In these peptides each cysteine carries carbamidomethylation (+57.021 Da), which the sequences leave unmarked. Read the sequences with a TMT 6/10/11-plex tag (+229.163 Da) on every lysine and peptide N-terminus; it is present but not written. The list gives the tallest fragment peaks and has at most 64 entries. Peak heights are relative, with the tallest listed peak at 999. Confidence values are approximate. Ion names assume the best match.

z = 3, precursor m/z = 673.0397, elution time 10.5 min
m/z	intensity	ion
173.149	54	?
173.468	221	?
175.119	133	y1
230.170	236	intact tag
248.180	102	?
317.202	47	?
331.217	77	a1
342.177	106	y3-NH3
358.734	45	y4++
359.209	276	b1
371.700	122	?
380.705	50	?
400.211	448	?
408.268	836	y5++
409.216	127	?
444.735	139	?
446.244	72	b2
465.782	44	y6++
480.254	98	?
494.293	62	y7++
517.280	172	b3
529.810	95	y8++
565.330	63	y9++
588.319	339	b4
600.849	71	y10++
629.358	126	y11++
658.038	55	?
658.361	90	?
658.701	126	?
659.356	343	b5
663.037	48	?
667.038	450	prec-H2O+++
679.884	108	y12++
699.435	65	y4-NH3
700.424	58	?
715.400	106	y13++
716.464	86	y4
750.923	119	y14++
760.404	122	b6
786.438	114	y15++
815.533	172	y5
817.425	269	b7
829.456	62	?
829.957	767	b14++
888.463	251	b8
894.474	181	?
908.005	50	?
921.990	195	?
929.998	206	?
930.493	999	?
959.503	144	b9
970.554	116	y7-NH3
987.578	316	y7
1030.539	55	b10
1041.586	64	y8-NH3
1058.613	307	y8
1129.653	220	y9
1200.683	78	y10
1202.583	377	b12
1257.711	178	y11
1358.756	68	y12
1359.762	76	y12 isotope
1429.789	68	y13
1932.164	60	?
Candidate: ESAAATGAAAGDVKPSR - 99%
Chemical formula: C79[13C]8H147N23[15N]2O29
Monoisotopic mass: 2016.1006 Da
Bonds covered: 15 of 16
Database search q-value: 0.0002
Source protein: Uncharacterized protein (CTHT_0062310, G0SE39)
Organism: Chaetomium thermophilum
Observed mass: 2016.097 Da
Order not fixed by the main ion series: P15-S16

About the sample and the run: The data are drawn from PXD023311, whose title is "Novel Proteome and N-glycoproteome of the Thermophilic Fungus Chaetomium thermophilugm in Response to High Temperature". The biological source of the sample is Thermochaetoides thermophila. Experimental condition: strain: CGMCC 3.17990; material: mycelium; medium: CCM medium; time: 3 days growth; temperature: 30, 50 and 55 °C mixed in one TMT set; fraction: 15. Proteolytic enzyme: trypsin. The spectra come from Q Exactive Plus, and fragmentation was by HCD.